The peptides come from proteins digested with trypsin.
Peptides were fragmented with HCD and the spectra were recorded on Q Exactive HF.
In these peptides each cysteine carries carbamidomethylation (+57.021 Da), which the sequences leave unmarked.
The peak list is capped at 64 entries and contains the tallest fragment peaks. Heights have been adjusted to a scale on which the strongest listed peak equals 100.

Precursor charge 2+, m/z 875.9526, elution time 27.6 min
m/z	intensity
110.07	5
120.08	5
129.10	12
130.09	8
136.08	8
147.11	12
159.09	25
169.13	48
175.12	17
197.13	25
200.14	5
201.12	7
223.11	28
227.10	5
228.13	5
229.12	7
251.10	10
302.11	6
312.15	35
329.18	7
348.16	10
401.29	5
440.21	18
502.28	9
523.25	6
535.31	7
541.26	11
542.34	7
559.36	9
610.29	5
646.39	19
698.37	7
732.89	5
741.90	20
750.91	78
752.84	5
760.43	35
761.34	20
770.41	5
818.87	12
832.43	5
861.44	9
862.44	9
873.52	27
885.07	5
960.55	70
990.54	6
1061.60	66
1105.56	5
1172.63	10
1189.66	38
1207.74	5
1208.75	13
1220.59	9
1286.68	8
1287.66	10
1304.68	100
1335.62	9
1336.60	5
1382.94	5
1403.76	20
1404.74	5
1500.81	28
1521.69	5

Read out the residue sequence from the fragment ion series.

Precursor m/z = 875.9526, charge = 2+, neutral mass = 1749.891 Da.

Reading the y ions from the C-terminus, with water plus a proton (19.018) as the start:
y1 175.12: +156.10 = R
y3 401.29: +226.17 = perhaps L/I + L/I
y5 559.36: +158.07 = a gap that may be A + S, or G + T (this step gives no order)
y6 646.39: +87.03 = S
y7 760.43: +114.04 = N
y8 873.52: +113.09 = L/I
y9 960.55: +87.03 = S
y10 1061.60: +101.05 = T
y11 1189.66: +128.06 = Q
y12 1304.68: +115.02 = D
y13 1403.76: +99.08 = V
y14 1500.81: +97.05 = P
What is left from the last y ion to MH+: 250.09 = a gap that may be S + Y (this step gives no order)

b series, reading in from the N-terminus, initial value a proton (1.007):
b2 251.10: +250.09 = a gap that may be S + Y (this step gives no order)
b3 348.16: +97.06 = P

Reading, N- to C-terminus: (250.09 Da)PVDQTSLNS(158.07 Da)(226.17 Da)R (unresolved stretches are given as masses). Read L as L or I.

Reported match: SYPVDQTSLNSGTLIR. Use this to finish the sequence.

The gap of 250.09 is SY, calculated 250.095.
The gap of 158.07 is GT, calculated 158.069.
The gap of 226.17 is LI, calculated 226.168.
Total: 1749.890 Da calculated, 1749.891 Da from the precursor.

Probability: 99%
Marked peaks:
1304.68  y12
750.91  y14^2
960.55  y9
1061.60  y10
169.13  int. PV-CO
1189.66  y11
312.15  int. PVD
760.43  y7
223.11  a2
1500.81  y14
873.52  y8
197.13  int. PV
1403.76  y13
741.90  y14-H2O^2
646.39  y6
440.21  int. PVDQ
175.12  y1
541.26  int. PVDQT
1172.63  y11-NH3
348.16  b3
1287.66  y12-NH3
251.10  b2
559.36  y5
136.08  imm Y
1286.68  y12-H2O
201.12  int. SL
200.14  int. LN-CO
228.13  int. LN
832.43  y15^2
401.29  y3